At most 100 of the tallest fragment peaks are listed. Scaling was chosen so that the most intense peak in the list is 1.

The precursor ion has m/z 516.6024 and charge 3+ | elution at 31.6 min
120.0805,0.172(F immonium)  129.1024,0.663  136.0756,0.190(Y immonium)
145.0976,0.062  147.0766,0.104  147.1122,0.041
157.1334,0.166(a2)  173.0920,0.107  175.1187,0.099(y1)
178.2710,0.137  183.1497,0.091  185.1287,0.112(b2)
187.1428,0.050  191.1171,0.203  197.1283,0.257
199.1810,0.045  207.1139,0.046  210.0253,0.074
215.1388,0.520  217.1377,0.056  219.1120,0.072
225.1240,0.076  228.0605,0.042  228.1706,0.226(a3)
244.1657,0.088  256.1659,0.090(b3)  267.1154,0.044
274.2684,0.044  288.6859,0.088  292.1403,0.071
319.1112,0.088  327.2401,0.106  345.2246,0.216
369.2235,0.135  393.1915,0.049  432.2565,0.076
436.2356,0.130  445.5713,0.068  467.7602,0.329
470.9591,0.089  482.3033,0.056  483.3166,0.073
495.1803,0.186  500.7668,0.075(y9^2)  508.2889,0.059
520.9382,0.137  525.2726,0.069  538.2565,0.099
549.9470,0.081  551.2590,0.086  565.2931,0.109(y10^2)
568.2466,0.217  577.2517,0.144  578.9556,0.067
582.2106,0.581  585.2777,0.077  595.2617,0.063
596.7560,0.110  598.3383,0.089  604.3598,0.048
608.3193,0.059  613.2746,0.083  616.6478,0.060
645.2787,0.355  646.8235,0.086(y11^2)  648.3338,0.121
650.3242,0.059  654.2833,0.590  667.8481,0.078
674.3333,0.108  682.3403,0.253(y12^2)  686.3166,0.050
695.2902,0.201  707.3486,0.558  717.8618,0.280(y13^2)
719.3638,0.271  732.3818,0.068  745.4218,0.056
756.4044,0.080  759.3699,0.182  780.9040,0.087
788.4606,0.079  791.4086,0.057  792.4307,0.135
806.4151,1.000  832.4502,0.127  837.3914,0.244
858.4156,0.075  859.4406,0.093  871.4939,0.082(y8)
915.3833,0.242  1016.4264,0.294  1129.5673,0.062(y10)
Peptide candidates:
- IAAYEEGGKFIGHR (0.90)
Mods: none | Elemental formula: C70H106N20O20 | Calculated mass: 1546.7892 Da | Mass error: -2.5 ppm | Cleavages seen: 7 of 13 | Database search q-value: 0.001

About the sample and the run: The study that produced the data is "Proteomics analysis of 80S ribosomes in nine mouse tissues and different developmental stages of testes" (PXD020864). The sample was obtained from Mus musculus. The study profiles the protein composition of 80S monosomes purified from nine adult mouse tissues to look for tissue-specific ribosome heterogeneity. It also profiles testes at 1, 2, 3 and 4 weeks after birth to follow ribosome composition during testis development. Experimental condition: material: brain; time: adult; extract: 80S ribosome (monosome) proteins. Protease for the digest: trypsin. Instrument and fragmentation method: Orbitrap Fusion Lumos, HCD.